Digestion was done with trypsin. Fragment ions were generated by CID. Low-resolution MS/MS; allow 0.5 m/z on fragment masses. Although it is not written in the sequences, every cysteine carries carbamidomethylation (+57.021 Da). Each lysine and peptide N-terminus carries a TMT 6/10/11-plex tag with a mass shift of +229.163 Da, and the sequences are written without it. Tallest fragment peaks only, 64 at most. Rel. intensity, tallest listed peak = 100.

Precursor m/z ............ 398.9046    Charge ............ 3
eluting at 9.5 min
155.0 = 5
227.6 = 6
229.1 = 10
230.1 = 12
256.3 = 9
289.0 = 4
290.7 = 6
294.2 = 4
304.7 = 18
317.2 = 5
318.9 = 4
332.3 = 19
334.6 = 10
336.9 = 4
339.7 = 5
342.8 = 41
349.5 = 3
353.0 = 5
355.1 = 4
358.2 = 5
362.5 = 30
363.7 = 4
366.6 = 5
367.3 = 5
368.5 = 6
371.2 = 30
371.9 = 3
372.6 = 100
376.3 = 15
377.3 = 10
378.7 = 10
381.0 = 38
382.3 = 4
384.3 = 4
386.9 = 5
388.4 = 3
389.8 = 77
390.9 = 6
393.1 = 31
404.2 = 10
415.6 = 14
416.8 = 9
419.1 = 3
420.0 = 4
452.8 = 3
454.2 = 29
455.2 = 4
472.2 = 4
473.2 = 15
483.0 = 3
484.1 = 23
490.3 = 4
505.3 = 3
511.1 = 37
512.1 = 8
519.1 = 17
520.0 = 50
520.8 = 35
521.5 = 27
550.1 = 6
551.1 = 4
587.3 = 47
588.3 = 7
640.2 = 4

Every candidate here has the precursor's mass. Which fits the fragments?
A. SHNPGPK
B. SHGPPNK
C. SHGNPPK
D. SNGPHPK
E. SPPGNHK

B
Ion matches (b and y): 6 for A, 13 for B, 9 for C, 4 for D and 5 for E.

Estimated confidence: confident, 99%
Assignments:
mz,ion
256.3,b3++
304.7,b4++
317.2,b1+
342.8,y4++
371.2,y5++
376.3,y1+
393.1,p-H2O+++
454.2,b2+
455.2,b2+ isotope
473.2,y2-NH3+
490.3,y2+
511.1,b3+
512.1,b3+ isotope
587.3,y3+
588.3,y3+ isotope